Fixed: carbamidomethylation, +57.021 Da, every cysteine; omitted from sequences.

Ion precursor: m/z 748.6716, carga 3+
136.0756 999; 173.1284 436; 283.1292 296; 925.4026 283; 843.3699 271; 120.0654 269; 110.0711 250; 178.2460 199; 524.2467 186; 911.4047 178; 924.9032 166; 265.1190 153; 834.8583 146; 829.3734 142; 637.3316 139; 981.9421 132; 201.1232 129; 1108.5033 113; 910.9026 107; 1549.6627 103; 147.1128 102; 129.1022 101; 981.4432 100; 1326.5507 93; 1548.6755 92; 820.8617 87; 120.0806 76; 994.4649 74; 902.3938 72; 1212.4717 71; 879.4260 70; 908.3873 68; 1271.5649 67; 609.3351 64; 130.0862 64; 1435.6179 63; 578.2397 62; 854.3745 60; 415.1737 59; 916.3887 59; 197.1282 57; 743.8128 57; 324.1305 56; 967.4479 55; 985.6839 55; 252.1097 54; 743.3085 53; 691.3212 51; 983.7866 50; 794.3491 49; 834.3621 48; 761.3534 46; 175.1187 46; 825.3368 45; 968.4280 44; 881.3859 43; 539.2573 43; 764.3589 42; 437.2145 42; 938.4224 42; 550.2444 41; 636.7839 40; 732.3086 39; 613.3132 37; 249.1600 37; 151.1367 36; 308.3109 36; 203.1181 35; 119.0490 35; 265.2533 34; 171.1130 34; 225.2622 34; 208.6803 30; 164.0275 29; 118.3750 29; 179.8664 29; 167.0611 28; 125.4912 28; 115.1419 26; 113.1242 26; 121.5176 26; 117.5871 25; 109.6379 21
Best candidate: SIADHIGGQDNYYNHYIYT (secure)
Mass error: +0.4 ppm
Matched intensity: 61%
Cleavages seen: 12 of 18
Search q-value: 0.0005
Order not fixed by the main ion series: S1-I2, A3-H5, G7-Q9, Y13-N14
Fragment assignments: 120.07 y1 | 283.13 y2 | 201.12 b2 | 524.25 b5 | 637.33 b6 | 879.43 b9 | 994.46 b10 | 1108.50 b11 | 1271.56 b12 | 1548.68 b14 | 843.37 b15++ | 924.90 b16++ | 981.44 b17++ | 265.12 y2-H2O | 834.36 b15-H2O++ | 834.86 b15-NH3++ | 916.39 b16-NH3++ | 173.13 a2 | 609.34 a6 | 171.11 int. IG | 252.11 int. NH | 324.13 int. ADH | 415.17 int. YNH | 437.21 int. IADH | 578.24 int. YYNH | 110.07 imm. H | 136.08 imm. Y | 925.40 b16++ M+1 | 981.94 b17++ M+1

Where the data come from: Organism: Prevotella intermedia ATCC 25611 = DSM 20706. Sample details: strain: ATCC 25611. The digestion used trypsin. These spectra were measured on Orbitrap Fusion Lumos.